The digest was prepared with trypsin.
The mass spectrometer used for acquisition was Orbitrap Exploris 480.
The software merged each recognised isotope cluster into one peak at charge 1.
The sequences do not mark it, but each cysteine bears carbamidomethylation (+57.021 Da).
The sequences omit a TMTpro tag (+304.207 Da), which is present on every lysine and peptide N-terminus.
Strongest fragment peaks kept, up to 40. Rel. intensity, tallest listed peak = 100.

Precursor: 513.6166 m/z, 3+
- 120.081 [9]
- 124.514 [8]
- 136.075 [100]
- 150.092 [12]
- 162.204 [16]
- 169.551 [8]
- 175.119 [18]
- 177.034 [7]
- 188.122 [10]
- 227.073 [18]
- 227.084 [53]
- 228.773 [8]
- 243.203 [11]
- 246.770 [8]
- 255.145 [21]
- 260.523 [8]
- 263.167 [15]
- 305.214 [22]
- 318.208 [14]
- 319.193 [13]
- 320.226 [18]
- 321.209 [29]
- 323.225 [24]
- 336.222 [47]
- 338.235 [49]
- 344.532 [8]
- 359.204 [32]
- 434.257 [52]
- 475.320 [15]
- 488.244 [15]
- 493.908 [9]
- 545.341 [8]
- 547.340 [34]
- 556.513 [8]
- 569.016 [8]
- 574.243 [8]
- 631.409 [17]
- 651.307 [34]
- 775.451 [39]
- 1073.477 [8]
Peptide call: EILDLYESPR
Match confidence: very high, 99%
Monoisotopic mass: 1537.8313 Da | Matched intensity: 44% | Bond coverage: 7 of 9 | Order not fixed by the main ion series: L3-D4, S8-P9
Assigned peaks: Imm-Y = 136.08, y1+ = 175.12, y2-NH3+ = 255.15, intact tag = 305.21, y3+ = 359.20, b1+ = 434.26, y4+ = 488.24, b2+ = 547.34, y5+ = 651.31, b4+ = 775.45